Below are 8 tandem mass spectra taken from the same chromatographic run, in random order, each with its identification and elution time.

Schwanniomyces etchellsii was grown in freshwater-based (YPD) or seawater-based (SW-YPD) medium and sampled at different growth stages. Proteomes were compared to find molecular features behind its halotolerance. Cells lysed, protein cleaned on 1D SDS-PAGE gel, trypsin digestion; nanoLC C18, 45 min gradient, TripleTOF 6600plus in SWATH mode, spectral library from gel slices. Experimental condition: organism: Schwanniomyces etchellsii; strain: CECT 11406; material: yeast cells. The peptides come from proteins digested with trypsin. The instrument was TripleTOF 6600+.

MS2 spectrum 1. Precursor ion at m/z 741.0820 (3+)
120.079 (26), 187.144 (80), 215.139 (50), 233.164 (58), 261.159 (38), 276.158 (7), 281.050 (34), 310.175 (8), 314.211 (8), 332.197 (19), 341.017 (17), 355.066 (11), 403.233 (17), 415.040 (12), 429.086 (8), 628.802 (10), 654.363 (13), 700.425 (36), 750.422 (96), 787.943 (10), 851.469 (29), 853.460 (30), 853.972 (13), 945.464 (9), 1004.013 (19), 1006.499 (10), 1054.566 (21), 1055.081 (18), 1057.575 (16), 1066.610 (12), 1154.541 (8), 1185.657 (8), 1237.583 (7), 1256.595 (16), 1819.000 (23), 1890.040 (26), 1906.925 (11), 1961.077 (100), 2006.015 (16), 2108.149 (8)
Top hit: LFAAIMNFKKDEIPTLLEK [near certain]
Identified fragments:
- 120.079: imm F
- 187.144: internal-TL-CO
- 215.139: internal-TL
- 233.164: a2+
- 261.159: b2+
- 276.158: y2+
- 332.197: b3+
- 403.233: b4+
- 654.363: y17+++
- 700.425: y6+
- 787.943: y13++
- 853.460: y14++
- 1054.566: y18++
- 1057.575: y9+
- 1185.657: y10+
- 1819.000: y15+
- 1890.040: y16+
- 1961.077: y17+
- 2108.149: y18+
Elution time: 31.1 minutes

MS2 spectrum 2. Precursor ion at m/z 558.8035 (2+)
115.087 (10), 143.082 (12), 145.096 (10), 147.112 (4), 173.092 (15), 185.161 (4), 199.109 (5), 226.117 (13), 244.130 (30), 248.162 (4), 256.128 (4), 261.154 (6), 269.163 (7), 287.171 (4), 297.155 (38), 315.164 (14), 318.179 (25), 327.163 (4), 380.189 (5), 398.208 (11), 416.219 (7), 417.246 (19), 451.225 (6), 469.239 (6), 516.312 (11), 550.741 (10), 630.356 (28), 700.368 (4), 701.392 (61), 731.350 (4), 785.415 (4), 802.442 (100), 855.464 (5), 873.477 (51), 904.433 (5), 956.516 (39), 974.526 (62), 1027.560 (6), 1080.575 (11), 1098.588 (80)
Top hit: AATATANVVGGGK [near certain]
Identified fragments:
- 115.087: a2+
- 143.082: b2+
- 145.096: internal-AT-CO
- 147.112: y1+
- 173.092: internal-AT
- 226.117: b3-H2O+
- 244.130: b3+
- 261.154: y3+
- 287.171: a4+
- 297.155: b4-H2O+
- 315.164: b4+
- 318.179: y4+
- 398.208: b5-H2O+
- 416.219: b5+
- 417.246: y5+
- 469.239: b6-H2O+
- 516.312: y6+
- 630.356: y7+
- 700.368: b8+
- 701.392: y8+
- 785.415: y9-NH3+
- 802.442: y9+
- 855.464: y10-H2O+
- 873.477: y10+
- 956.516: y11-H2O+
- 974.526: y11+
- 1027.560: y12-H2O+
Elution time: 6.4 minutes

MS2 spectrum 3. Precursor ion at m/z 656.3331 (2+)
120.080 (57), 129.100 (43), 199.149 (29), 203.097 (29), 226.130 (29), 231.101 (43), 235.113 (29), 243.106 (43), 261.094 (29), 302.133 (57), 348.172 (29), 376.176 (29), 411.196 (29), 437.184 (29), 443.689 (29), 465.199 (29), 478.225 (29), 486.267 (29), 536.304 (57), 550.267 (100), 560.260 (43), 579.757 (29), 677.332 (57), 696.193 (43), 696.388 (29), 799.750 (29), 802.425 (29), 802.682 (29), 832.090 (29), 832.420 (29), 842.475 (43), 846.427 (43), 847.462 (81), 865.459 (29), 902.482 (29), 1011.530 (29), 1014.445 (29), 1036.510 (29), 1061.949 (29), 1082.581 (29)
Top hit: TEAYLAILM(+15.99)DR [near certain]
Identified fragments:
- 231.101: b2+
- 302.133: b3+
- 437.184: y3+
- 465.199: b4+
- 486.267: y4-CH4SO+
- 550.267: y4+
- 847.462: y7+
Elution time: 27.1 minutes

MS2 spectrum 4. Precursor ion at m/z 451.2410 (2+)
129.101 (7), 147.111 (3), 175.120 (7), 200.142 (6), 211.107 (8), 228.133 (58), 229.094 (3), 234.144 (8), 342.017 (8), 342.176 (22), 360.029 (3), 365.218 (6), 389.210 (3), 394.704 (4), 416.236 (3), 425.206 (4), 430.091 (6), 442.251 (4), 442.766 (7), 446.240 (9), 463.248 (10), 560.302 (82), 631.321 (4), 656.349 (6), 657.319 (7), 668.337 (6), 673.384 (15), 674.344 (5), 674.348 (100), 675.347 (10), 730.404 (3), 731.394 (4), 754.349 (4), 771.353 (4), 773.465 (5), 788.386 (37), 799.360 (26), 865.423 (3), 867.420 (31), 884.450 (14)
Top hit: LNNPTQSK [near certain]
Identified fragments:
- 129.101: y1-H2O+
- 147.111: y1+
- 200.142: a2+
- 211.107: b2-NH3+
- 228.133: b2+
- 229.094: internal-NN
- 234.144: y2+
- 342.176: b3+
- 463.248: y4+
- 560.302: y5+
- 657.319: y6-NH3+
- 668.337: b6+
- 674.348: y6+
- 675.347: y6+ isotope
- 771.353: y7-NH3+
- 788.386: y7+
Elution time: 4.5 minutes

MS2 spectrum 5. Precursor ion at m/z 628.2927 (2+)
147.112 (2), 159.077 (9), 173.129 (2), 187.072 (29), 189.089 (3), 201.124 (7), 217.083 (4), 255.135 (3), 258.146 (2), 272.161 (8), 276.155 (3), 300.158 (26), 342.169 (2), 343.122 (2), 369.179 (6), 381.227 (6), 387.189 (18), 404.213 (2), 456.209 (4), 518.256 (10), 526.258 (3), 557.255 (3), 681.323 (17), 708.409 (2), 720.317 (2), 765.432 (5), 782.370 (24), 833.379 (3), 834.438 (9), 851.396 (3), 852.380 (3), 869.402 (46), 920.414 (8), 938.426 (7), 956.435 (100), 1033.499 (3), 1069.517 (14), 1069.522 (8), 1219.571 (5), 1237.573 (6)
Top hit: DALSSTYNQEK [near certain]
Identified fragments:
- 147.112: y1+
- 159.077: a2+
- 173.129: internal-LS-CO
- 187.072: b2+
- 189.089: internal-ST
- 201.124: internal-LS
- 258.146: y2-H2O+
- 272.161: a3+
- 276.155: y2+
- 300.158: b3+
- 369.179: b4-H2O+
- 387.189: b4+
- 404.213: y3+
- 456.209: b5-H2O+
- 518.256: y4+
- 526.258: y9-H2O++
- 557.255: b6-H2O+
- 681.323: y5+
- 720.317: b7-H2O+
- 782.370: y6+
- 851.396: y7-H2O+
- 852.380: b8+
- 869.402: y7+
- 938.426: y8-H2O+
- 956.435: y8+
- 1069.517: y9+
Elution time: 9.9 minutes

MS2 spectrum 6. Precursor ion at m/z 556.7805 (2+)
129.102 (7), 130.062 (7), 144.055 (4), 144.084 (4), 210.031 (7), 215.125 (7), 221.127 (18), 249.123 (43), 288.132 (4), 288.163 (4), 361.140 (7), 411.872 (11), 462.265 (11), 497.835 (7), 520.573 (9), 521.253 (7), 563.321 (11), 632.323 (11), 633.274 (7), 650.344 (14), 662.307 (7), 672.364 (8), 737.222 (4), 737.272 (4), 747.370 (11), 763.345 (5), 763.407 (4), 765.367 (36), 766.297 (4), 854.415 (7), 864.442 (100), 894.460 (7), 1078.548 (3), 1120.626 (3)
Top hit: TFVDSTLSSR [near certain]
Identified fragments:
- 221.127: a2+
- 249.123: b2+
- 462.265: y4+
- 563.321: y5+
- 650.344: y6+
- 747.370: y7-H2O+
- 765.367: y7+
- 864.442: y8+
Elution time: 14.9 minutes

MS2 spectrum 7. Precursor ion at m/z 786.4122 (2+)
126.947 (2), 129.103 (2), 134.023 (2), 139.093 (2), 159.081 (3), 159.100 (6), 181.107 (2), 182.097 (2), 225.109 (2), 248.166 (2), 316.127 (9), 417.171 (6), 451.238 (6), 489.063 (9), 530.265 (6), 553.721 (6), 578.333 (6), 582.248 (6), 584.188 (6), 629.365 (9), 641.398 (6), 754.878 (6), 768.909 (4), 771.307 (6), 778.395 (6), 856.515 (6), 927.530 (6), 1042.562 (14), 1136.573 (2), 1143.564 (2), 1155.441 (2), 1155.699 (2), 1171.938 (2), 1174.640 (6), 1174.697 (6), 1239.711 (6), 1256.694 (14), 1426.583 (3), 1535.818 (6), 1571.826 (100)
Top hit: WETLDASQKPQIR [near certain]
Identified fragments:
- 316.127: b2+
- 417.171: b3+
- 530.265: b4+
- 578.333: y10++
- 641.398: y5+
- 856.515: y7+
- 927.530: y8+
- 1042.562: y9+
- 1256.694: y11+
Elution time: 15.3 minutes

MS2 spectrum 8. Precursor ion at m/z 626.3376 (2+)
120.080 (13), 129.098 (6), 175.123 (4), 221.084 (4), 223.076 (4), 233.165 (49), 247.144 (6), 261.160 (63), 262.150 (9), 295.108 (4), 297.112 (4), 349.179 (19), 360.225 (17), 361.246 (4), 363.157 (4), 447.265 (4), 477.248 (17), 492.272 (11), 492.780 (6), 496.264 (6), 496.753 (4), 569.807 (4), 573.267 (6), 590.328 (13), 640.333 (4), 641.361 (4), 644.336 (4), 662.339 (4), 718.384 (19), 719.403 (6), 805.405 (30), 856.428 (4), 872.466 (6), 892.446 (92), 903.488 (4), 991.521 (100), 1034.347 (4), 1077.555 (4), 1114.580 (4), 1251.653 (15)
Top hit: LFVSSQLQSSR [near certain]
Identified fragments:
- 120.080: imm F
- 233.165: a2+
- 247.144: internal-FV
- 261.160: b2+
- 262.150: y2+
- 349.179: y3+
- 360.225: b3+
- 447.265: b4+
- 477.248: y4+
- 496.264: y9++
- 569.807: y10++
- 590.328: y5+
- 644.336: b6-H2O+
- 662.339: b6+
- 718.384: y6+
- 805.405: y7+
- 892.446: y8+
- 903.488: b8+
- 991.521: y9+
- 1077.555: b10+
Elution time: 16.9 minutes